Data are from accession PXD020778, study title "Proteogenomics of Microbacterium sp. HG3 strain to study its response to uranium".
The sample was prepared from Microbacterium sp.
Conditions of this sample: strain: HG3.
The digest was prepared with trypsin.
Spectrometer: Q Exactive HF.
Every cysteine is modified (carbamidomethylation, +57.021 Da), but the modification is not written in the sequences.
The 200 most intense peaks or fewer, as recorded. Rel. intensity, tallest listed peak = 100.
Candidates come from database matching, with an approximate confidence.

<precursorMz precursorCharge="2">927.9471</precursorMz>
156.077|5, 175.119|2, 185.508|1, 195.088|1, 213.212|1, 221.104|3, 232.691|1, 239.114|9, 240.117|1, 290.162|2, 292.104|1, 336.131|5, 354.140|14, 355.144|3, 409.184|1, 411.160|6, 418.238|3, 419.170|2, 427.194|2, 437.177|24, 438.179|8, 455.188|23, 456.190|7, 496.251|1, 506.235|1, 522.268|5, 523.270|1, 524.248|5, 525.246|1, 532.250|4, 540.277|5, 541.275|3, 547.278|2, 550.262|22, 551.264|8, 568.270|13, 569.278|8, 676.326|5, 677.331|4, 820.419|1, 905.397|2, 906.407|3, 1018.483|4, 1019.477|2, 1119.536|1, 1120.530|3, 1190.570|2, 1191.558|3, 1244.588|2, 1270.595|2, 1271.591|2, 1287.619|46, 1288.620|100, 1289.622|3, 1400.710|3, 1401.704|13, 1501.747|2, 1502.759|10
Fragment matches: 175.12 is y1 +R, 418.24 is y4 +ATA, 547.28 is y5 +E, 676.33 is y6 +E, 905.40 is y8 +ND, 1018.48 is y9 +I, 1119.54 is y10 +T, 1190.57 is y11 +A, 1287.62 is y12 +P, 1400.71 is y13 +L, 1501.75 is y14 +T, 354.14 is b3 +TDH, 455.19 is b4 +T, 568.27 is b5 +L, 1270.60 is y12-17, 336.13 is b3-18, 437.18 is b4-18, 550.26 is b5-18, 427.19 is a4, 540.28 is a5, 221.10 is internal HT-18, 239.11 is internal HT, 240.12 is internal HT 13C, 355.14 is b3 13C, 438.18 is b4-18 13C, 456.19 is b4 13C, 541.28 is a5 13C, 551.26 is b5-18 13C, 569.28 is b5 13C, 677.33 is y6 13C, 1019.48 is y9 13C, 1271.59 is y12-17 13C
Proposed peptide: TDHTLPATINDEEATAR
Conf.: 99%
PTMs: none
Monoisotopic mass: 1853.8755 Da
Matched intensity: 57%
Bond coverage: 11 of 16
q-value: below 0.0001
Measured neutral mass: 1853.880 Da